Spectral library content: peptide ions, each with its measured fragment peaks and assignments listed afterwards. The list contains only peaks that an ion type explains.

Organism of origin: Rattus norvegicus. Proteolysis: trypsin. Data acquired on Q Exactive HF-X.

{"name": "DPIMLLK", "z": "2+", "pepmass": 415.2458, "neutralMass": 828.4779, "mzs": [504.320, 260.200, 245.130, 617.400, 357.730, 373.280, 213.090, 326.170, 455.270], "intensities": [100.0, 88.3, 76.2, 76.2, 71.3, 58.7, 33.7, 18.1, 13.1], "annotation": ["y4", "y2", "int IM", "y5", "y6^2", "y3", "b2", "b3", "int PIML"]}
Assignment confidence: 99%

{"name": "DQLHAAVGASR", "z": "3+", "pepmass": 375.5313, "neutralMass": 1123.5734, "mzs": [390.210, 631.350, 489.280, 560.320, 262.150, 251.150, 565.270, 384.710, 636.310, 333.190, 494.230, 245.120, 244.090, 373.180, 372.200, 280.140, 227.070, 548.250, 537.280, 466.240, 619.290, 477.210, 608.310, 283.140, 379.210, 216.100, 496.770, 226.080, 316.160, 247.620, 441.250, 239.110], "intensities": [100.0, 32.8, 21.8, 18.7, 18.0, 16.6, 15.1, 15.0, 13.8, 12.2, 11.4, 9.5, 8.5, 7.0, 5.1, 4.7, 4.3, 4.2, 4.0, 3.6, 3.4, 3.2, 3.0, 2.9, 2.9, 2.7, 2.6, 2.4, 2.3, 2.2, 2.0, 1.8], "annotation": ["y4", "y7", "y5", "y6", "y2", "int LH", "b5", "y8^2", "b6", "y3", "b4", "y2-17", "b2", "y4-17", "y4-18", "int HAA", "b2-17", "b5-17", "a5", "a4", "b6-17", "b4-17", "a6", "b5^2", "int QLH", "a2", "y10-17^2", "b2-18", "y3-17", "b4^2", "y9^2", "b4-17^2"]}
Assignment confidence: 99%